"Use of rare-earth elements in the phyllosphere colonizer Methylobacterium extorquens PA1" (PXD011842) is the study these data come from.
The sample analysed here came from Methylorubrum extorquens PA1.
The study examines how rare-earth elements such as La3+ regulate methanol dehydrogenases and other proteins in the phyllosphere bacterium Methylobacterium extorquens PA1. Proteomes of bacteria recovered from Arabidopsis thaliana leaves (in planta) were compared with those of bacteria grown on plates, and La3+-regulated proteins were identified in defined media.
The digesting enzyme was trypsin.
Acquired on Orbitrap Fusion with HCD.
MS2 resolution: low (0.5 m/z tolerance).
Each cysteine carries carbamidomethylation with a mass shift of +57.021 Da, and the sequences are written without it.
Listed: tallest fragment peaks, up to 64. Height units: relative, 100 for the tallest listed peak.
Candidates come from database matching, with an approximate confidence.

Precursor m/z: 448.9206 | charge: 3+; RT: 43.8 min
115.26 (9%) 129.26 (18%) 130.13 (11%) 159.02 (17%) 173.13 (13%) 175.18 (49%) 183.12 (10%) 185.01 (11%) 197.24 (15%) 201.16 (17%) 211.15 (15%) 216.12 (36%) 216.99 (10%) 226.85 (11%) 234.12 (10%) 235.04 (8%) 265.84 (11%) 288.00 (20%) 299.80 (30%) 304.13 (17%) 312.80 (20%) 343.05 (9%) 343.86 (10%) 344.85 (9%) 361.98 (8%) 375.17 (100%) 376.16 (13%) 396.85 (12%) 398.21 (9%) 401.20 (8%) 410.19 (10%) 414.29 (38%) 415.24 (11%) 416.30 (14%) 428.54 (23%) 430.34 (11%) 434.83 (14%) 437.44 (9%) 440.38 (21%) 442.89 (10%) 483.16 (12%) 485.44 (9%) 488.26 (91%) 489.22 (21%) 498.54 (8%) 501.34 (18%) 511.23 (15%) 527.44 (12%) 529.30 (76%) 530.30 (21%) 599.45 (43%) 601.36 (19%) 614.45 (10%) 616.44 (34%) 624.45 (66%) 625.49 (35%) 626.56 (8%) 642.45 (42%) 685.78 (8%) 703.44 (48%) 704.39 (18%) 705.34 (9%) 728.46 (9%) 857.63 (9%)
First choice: KTDALLSQIAER (confidence 0.99)
Mods: none; Intensity explained: 42%; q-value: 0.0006
Labelled peaks:
  173.13 b3++
  175.18 y1
  304.13 y2
  375.17 y3
  376.16 y3 13C
  398.21 b4-H2O
  416.30 b4
  488.26 y4
  489.22 y4 13C
  529.30 b5
  530.30 b5 13C
  616.44 y5
  642.45 b6
  703.44 y6
  704.39 y6 13C